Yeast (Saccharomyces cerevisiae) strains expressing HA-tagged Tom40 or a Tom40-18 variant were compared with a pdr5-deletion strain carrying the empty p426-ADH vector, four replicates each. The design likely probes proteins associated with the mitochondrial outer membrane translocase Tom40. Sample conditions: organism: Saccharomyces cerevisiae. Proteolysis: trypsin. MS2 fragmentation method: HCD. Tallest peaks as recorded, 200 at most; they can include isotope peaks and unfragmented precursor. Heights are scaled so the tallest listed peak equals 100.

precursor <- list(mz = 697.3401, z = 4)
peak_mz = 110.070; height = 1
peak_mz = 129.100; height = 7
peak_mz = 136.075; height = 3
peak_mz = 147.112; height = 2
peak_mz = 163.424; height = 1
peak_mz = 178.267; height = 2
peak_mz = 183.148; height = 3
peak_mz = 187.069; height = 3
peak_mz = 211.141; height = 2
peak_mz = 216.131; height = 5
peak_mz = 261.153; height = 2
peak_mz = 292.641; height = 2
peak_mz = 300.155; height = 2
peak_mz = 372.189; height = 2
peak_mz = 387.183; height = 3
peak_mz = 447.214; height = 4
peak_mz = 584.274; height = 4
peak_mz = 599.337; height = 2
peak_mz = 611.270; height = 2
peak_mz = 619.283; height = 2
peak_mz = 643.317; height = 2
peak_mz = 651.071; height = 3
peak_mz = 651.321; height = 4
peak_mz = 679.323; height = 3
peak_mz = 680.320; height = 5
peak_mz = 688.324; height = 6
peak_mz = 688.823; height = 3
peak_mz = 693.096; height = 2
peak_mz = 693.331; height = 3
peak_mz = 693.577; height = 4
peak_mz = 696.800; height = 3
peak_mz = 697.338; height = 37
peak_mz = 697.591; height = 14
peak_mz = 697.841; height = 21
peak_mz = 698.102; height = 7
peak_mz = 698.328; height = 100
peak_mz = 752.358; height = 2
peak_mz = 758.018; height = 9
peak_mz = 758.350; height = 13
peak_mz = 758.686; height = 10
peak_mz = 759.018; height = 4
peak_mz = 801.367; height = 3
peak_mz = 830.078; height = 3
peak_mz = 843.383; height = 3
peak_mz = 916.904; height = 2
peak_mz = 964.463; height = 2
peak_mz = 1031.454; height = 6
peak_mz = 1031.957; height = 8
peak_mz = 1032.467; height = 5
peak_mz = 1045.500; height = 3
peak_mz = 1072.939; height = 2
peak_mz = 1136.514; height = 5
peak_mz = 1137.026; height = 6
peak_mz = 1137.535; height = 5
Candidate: ADLSKPITEEEHDRYAAYLHGENK - 90%
PTMs: none | Molecular formula: C121H184N34O42 | Calculated monoisotopic mass: 2785.3307 Da | Precursor error: +0.2 ppm | Bond coverage: 10 of 23 | Observed mass: 2785.331 Da
Fragment assignments:
mz,ion
110.07,imm(H)
129.10,y1-H2O
136.08,imm(Y)
147.11,y1
183.15,int(PI-CO)
187.07,b2
211.14,int(PI)
216.13,int(SK)
261.15,y2
292.64,y5++
300.16,b3
372.19,y3-H2O
387.18,b4
447.21,y4
584.27,y5
611.27,y15+++
680.32,y6-NH3
758.02,y19+++
758.35,y19+++ isotope
758.69,y19+++ 2nd isotope
759.02,y19+++ 3rd isotope
843.38,y7-NH3
1031.45,y17++
1031.96,y17++ isotope
1032.47,y17++ 2nd isotope
1136.51,y19++